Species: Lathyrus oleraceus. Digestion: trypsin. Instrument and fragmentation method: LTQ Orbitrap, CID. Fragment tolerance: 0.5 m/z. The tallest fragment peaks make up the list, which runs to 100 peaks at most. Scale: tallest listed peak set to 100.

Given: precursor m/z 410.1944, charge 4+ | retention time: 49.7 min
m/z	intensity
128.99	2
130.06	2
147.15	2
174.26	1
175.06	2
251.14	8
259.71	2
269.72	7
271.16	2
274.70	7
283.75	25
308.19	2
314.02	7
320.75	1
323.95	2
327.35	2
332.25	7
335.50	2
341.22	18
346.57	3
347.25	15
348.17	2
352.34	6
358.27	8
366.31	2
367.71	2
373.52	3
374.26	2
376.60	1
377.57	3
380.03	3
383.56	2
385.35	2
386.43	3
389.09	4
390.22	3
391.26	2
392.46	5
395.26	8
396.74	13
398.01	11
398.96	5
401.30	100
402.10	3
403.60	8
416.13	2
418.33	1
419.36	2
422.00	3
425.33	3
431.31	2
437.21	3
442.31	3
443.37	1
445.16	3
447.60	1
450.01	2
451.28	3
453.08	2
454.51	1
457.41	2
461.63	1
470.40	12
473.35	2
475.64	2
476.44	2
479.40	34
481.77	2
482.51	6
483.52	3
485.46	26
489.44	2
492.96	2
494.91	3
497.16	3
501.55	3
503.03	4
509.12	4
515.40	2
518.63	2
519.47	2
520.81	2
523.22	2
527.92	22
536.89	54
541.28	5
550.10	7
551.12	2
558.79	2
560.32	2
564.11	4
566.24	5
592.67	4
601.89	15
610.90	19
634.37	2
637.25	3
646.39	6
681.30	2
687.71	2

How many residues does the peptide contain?
Residues: 14.

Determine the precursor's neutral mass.
In daltons, 1636.748, from (m/z − 1.00728) × 4.

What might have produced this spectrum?
LHEGEDWHDTATVK 99%

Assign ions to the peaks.
251.14 -> b2 | 283.75 -> b5 2+ | 341.22 -> b6 2+ | 347.25 -> y3 | 358.27 -> y9 3+ | 401.30 -> y10 3+ | 437.21 -> b4 | 470.40 -> y8-H2O 2+ | 479.40 -> y8 2+ | 527.92 -> y9-H2O 2+ | 536.89 -> y9 2+ | 566.24 -> b5 | 610.90 -> b10 2+ | 634.37 -> y6 | 681.30 -> b6

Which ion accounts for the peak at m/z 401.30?
The ion observed at m/z 401.30 is y10 3+. It represents the last 10 residues (EDWHDTATVK), charge 3+.

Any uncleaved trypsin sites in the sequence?
No site was missed.

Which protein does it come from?
Bet v I/Major latex protein domain-containing protein (KIW84_044616, A0A9D4XGP8, Pisum sativum), residues 43 to 56.